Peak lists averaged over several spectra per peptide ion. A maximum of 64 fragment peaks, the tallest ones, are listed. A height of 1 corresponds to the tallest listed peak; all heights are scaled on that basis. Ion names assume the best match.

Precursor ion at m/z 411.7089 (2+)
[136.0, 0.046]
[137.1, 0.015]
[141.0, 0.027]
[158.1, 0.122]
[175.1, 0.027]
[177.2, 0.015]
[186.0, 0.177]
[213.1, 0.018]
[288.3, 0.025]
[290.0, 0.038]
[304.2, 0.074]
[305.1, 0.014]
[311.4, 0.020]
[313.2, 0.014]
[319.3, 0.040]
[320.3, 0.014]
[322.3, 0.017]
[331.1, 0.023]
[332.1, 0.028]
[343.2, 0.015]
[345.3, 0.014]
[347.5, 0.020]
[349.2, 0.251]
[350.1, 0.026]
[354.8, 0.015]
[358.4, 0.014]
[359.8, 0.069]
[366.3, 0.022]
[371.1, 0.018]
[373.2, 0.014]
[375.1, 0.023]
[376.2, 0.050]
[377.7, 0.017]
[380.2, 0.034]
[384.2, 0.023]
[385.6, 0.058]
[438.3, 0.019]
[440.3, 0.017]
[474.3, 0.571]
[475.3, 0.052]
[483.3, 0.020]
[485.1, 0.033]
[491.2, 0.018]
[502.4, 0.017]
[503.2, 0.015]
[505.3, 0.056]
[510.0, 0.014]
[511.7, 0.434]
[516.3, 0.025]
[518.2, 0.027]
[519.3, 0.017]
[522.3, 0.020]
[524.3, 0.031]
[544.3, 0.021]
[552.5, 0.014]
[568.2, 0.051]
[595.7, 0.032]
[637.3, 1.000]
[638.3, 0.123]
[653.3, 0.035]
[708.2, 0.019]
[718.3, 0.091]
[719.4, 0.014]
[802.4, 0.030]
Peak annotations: 175.1 y1 +R; 304.2 y2 +E; 474.3 y4 +GL; 637.3 y5 +Y; 319.3 y5^2; 186.0 b2 +NA; 349.2 b3 +Y; 331.1 b3-H2O; 332.1 b3-NH3; 158.1 a2 or y1-NH3; 350.1 b3 13C; 475.3 y4 13C; 638.3 y5 13C
Proposed peptide: NAYGLER
Confidence: high, 95%
Molecular formula: C35H55N11O12; Monoisotopic mass: 821.4032 Da; Intensity explained: 59%; Stretches of unproven order: N1-A2, G4-L5

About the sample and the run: Taxon: Schizosaccharomyces pombe. Fragmentation mode: CID. MS2 resolution: low (0.5 m/z tolerance).